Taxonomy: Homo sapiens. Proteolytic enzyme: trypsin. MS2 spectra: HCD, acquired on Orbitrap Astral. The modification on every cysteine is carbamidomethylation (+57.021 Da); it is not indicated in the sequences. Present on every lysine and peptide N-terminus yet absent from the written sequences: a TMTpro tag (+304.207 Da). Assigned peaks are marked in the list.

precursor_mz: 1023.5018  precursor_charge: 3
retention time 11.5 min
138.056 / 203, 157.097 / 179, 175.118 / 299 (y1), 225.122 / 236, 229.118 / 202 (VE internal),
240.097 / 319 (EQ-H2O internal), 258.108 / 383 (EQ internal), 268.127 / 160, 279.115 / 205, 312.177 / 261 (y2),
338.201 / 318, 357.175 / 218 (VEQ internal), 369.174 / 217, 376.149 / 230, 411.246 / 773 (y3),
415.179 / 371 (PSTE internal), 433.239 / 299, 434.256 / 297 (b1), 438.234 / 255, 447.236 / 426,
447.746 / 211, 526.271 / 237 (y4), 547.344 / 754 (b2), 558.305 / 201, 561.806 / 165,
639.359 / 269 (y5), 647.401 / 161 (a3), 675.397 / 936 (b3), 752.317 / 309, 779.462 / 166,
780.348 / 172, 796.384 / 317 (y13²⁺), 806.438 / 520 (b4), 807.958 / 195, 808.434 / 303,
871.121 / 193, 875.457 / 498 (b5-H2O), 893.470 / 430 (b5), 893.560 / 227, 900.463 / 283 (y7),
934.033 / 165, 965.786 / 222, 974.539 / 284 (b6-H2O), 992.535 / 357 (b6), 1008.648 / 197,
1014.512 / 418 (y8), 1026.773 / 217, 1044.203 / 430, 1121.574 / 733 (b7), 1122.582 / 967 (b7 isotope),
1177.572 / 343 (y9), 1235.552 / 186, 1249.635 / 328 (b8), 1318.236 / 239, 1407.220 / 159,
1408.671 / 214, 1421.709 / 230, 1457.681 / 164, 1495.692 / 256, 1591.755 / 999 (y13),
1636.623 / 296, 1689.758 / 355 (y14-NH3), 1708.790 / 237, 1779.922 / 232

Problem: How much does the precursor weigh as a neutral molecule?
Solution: Multiplying (m/z − 1.00728) by 3 gives a neutral mass of 3067.484 Da.

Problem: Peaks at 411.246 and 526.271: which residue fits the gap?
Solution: The residue matching the gap of 115.025 is aspartate (D), residue mass 115.027.

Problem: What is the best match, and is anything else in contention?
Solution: EIQMSVEQIDPSTEYNNFIDVHR (confidence 0.99)

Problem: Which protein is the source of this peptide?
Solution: Tyrosine-protein kinase Fer (FER, P16591), residues 246 to 268.

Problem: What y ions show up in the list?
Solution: y1, y2, y3, y4, y5, y7, y8, y9 and y13.

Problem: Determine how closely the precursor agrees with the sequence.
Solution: The theoretical m/z is 1023.5033, which gives an error of -1.5 ppm.

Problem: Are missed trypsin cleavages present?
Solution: Missed sites: 0.